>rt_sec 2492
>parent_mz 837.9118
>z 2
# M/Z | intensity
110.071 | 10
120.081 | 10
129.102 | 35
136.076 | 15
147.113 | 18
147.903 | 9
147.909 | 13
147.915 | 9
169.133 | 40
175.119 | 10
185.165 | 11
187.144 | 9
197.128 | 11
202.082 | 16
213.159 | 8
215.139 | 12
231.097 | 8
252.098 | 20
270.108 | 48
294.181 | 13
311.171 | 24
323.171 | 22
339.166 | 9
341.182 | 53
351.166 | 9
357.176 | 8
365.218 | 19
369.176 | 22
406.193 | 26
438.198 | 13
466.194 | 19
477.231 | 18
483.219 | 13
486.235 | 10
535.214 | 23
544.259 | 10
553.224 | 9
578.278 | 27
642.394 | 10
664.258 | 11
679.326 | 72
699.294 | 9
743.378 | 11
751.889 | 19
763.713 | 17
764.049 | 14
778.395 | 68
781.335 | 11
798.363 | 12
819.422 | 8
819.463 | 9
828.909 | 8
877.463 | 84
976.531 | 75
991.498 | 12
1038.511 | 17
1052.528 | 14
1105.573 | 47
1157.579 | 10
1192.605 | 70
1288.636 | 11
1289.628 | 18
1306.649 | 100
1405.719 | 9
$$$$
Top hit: N(deam)GPVNSEVVVTTASGDK 0.95
Calculated mass: 1673.8108 Da
Explained intensity: 73%
Bonds covered: 13 of 16
Explained peaks: 147.11 is y1, 406.19 is y4, 477.23 is y5, 578.28 is y6, 679.33 is y7, 778.40 is y8, 877.46 is y9, 976.53 is y10, 1105.57 is y11, 1192.61 is y12, 1306.65 is y13, 1405.72 is y14, 751.89 is y15^2+, 270.11 is b3, 369.18 is b4, 483.22 is b5, 699.29 is b7, 798.36 is b8, 129.10 is y1-H2O, 1288.64 is y13-H2O, 1289.63 is y13-NH3, 743.38 is y15-NH3^2+, 252.10 is b3-H2O, 351.17 is b4-H2O, 466.19 is b5-NH3, 553.22 is b6-NH3, 781.34 is b8-NH3, 341.18 is a4, 828.91 is precursor-H2O^2+, 169.13 is internal-PV-CO, 197.13 is internal-PV, 202.08 is internal-NS, 311.17 is internal-PVN

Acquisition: The study covers Sulfurospirillum multivorans and Sulfurospirillum cavolei NBRC 109482. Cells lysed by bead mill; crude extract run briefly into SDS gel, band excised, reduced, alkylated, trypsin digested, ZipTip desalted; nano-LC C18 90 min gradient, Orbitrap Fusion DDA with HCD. The sample: material: cells; extract: crude extract, short SDS gel cleanup. Proteins were subjected to digestion with trypsin. Spectra were recorded on Orbitrap Fusion using HCD fragmentation.